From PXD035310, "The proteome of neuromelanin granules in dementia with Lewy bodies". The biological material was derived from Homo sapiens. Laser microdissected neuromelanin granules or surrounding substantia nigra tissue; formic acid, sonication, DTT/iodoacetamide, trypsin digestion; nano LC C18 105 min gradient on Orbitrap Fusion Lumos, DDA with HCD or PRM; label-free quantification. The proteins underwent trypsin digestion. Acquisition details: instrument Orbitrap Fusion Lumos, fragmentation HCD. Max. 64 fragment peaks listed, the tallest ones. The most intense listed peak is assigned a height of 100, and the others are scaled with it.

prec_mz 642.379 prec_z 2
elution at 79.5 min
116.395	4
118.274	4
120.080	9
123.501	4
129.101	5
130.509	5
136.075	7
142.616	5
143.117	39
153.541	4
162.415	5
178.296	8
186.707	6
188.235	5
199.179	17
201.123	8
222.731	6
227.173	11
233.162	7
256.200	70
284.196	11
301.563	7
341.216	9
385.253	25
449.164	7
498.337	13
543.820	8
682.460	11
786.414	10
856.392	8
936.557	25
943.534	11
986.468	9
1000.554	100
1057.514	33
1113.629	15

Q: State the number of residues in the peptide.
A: A total of 11 residues.

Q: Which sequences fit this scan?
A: (+57.02)-LIGNM(+15.99)ALLPIR 85%

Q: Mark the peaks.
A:
143.117 → a1
199.179 → int(LL-CO)
227.173 → int(LL)
256.200 → a2
284.196 → b2
341.216 → b3
385.253 → y3
498.337 → y4
682.460 → y6
786.414 → b7
936.557 → y9-CH4SO
943.534 → y8
1000.554 → y9
1113.629 → y10

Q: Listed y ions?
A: y3, y4, y6, y8, y9 and y10.

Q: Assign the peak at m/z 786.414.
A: The peak at m/z 786.414 comes from b7, that is, the first 7 residues (LIGNMAL), charge 1+.